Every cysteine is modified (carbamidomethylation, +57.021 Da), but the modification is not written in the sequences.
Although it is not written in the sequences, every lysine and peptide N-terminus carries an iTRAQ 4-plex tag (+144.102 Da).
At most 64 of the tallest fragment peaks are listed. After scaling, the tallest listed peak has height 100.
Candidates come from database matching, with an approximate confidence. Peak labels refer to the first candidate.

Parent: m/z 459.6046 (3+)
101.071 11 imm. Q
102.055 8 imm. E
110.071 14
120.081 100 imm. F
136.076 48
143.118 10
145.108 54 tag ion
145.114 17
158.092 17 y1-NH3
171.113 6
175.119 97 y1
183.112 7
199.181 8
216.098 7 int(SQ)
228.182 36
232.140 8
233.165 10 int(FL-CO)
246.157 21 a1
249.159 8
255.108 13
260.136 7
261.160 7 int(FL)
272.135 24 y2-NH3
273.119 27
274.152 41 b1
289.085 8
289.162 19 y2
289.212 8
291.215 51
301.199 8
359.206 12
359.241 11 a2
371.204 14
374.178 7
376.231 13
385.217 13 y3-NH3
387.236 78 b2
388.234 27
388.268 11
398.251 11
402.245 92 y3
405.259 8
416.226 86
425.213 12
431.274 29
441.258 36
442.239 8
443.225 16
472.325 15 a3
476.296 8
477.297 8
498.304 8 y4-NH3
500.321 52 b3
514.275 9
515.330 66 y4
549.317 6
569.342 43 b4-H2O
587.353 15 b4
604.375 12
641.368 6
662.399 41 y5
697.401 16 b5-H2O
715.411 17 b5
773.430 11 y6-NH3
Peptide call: ELISQFLLNR (prob. 99%)
PTMs: only the fixed ones
Elemental formula: C60[13C]3H105N16[15N]O17
Theoretical neutral mass: 1375.7945 Da
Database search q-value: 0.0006
From protein: Alpha-1-antitrypsin 1-4 (Serpina1d, Q00897)
Organism: Mus musculus

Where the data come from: The sample analysed here came from Mus musculus. Conditions of this sample: material: sperm; itraq mix: Cmtm4 knockout and wild type. The digestion used trypsin. Instrument: Q Exactive.